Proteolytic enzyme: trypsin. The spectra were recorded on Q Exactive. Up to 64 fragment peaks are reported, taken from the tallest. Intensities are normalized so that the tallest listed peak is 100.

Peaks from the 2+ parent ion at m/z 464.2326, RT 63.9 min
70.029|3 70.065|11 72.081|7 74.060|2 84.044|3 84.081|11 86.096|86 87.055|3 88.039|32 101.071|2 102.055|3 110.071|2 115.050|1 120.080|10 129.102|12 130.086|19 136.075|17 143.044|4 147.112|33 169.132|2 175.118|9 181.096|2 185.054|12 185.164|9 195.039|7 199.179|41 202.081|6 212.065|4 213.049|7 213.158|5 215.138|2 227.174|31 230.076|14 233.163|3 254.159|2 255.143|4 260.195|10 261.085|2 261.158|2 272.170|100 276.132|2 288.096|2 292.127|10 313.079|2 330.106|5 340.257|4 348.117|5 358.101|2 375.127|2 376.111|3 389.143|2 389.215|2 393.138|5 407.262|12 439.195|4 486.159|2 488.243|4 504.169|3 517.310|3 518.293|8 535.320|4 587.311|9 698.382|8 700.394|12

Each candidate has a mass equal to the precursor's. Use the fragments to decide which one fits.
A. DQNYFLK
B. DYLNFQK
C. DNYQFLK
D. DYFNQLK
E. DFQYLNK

C
How many b and y ions match? 3 for A, 1 for B, 7 for C, 2 for D and 2 for E.

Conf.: 99%
Peak annotations: L/I immonium = 86.096, y1+ = 147.112, a1+ = 88.039, y1-NH3+ = 130.086, Y immonium = 136.075, b2+ = 230.076, y3+ = 407.262, y1-H2O+ = 129.102, K-NH3 immonium = 84.081, int(YQ) = 292.127, y2+ = 260.195, F immonium = 120.080, y4-NH3+ = 518.293, y5+ = 698.382, b2-NH3+ = 213.049, a2+ = 202.081, b3+ = 393.138, int(YQF) = 439.195, b2-H2O+ = 212.065, y4+ = 535.320, int(FL-CO) = 233.163, b4-NH3+ = 504.169, Q-NH3 immonium = 84.044, N immonium = 87.055, y4-H2O+ = 517.310, b3-NH3+ = 376.111, Q immonium = 101.071, b3-H2O+ = 375.127, int(QF) = 276.132, int(QFL) = 389.215, int(FL) = 261.158